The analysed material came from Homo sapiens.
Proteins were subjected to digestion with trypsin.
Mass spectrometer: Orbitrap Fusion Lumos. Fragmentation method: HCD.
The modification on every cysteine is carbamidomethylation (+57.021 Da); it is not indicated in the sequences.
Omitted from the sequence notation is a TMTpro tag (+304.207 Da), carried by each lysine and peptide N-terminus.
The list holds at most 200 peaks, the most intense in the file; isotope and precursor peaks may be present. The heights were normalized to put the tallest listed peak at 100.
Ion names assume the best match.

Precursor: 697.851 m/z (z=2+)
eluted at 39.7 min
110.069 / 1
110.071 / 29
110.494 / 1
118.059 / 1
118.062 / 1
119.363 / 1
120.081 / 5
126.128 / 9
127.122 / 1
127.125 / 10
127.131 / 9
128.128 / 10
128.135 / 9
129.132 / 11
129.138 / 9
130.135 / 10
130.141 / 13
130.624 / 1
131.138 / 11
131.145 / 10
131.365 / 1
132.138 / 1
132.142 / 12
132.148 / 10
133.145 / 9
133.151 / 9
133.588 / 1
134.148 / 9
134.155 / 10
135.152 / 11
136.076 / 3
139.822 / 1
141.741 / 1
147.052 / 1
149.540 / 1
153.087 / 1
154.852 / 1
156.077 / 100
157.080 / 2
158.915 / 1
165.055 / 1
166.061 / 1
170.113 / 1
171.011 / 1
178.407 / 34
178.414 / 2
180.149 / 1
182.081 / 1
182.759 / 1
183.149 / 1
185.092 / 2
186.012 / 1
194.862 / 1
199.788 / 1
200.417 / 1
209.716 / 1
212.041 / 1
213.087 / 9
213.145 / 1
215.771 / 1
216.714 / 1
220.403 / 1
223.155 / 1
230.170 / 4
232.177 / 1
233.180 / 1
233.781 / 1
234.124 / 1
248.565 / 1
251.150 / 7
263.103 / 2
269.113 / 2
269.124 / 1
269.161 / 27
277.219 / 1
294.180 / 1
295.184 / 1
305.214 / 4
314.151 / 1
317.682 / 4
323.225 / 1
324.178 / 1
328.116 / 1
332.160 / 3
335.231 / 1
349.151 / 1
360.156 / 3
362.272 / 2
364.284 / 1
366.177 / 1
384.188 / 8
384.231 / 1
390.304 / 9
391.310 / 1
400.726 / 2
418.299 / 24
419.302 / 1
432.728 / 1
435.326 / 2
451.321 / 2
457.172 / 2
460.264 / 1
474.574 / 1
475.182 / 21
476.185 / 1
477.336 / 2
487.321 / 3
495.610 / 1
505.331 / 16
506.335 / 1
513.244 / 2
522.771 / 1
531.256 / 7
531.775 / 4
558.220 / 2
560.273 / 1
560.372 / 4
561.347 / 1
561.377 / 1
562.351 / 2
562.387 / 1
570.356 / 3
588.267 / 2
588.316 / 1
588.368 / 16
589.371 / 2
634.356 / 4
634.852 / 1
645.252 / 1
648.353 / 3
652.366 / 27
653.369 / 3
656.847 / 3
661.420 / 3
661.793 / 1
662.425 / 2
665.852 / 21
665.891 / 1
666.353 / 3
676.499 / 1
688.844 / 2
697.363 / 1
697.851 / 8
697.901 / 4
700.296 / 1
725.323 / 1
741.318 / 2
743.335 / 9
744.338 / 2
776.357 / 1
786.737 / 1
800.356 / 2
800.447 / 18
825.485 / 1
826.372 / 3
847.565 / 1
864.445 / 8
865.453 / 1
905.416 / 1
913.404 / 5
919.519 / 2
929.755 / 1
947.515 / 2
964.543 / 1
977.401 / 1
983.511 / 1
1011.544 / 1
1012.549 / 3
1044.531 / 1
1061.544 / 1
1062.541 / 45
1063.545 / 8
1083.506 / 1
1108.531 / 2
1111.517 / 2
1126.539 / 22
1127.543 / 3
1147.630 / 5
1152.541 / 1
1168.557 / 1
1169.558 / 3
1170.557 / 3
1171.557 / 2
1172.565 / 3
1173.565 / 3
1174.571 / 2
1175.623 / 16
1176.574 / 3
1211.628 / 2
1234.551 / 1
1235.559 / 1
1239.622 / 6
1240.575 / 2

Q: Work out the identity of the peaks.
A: [(156.077, "y1 +H"), (269.161, "y2 +L"), (384.188, "y3 +D"), (531.256, "y4 +F"), (743.335, "y6 +PD"), (977.401, "y8 +SM[Oxidation]"), (418.299, "b1 +I"), (505.331, "b2 +S"), (652.366, "b3 +M[Oxidation]"), (864.445, "b5 +PD"), (1126.539, "b7 +FD"), (1239.622, "b8 +L"), (251.150, "y2-H2O"), (366.177, "y3-H2O"), (513.244, "y4-H2O"), (725.323, "y6-H2O"), (826.372, "y7-CH4SO"), (913.404, "y8-CH4SO"), (487.321, "b2-H2O"), (588.368, "b3-CH4SO"), (634.356, "b3-H2O"), (800.447, "b5-CH4SO"), (947.515, "b6-CH4SO"), (1062.541, "b7-CH4SO"), (1108.531, "b7-H2O"), (1175.623, "b8-CH4SO"), (390.304, "a1"), (477.336, "a2"), (1211.628, "a8"), (665.852, "p-CH4SO(2+)"), (688.844, "p-H2O(2+)"), (697.851, "p(2+)"), (185.092, "internal PD-CO"), (213.087, "internal PD"), (263.103, "internal DF"), (360.156, "internal PDF"), (475.182, "internal PDFD"), (588.267, "internal PDFDL"), (110.071, "immonium H"), (120.081, "immonium F"), (305.214, "intact tag"), (126.128, "reporter ion"), (127.122, "reporter ion"), (127.125, "reporter ion"), (127.131, "reporter ion"), (128.128, "reporter ion"), (128.135, "reporter ion"), (129.132, "reporter ion"), (129.138, "reporter ion"), (130.135, "reporter ion"), (130.141, "reporter ion"), (131.138, "reporter ion"), (131.145, "reporter ion"), (132.138, "reporter ion"), (132.142, "reporter ion"), (132.148, "reporter ion"), (133.145, "reporter ion"), (133.151, "reporter ion"), (134.148, "reporter ion"), (134.155, "reporter ion"), (135.152, "reporter ion"), (157.080, "y1 M+1"), (391.310, "a1 M+1"), (419.302, "b1 M+1"), (476.185, "internal PDFD M+1"), (506.335, "b2 M+1"), (589.371, "b3-CH4SO M+1"), (653.369, "b3 M+1"), (666.353, "p-CH4SO(2+) M+1"), (744.338, "y6 M+1"), (865.453, "b5 M+1"), (1063.545, "b7-CH4SO M+1"), (1127.543, "b7 M+1")]

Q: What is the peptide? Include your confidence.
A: {"ISM[Oxidation]PDFDLH": "near certain, 99%"}

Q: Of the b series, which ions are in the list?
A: b1, b2, b3, b5, b7 and b8.

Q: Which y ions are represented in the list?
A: y1, y2, y3, y4, y6 and y8.

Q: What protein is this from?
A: Neuroblast differentiation-associated protein AHNAK (AHNAK, Q09666), residues 2579 to 2587.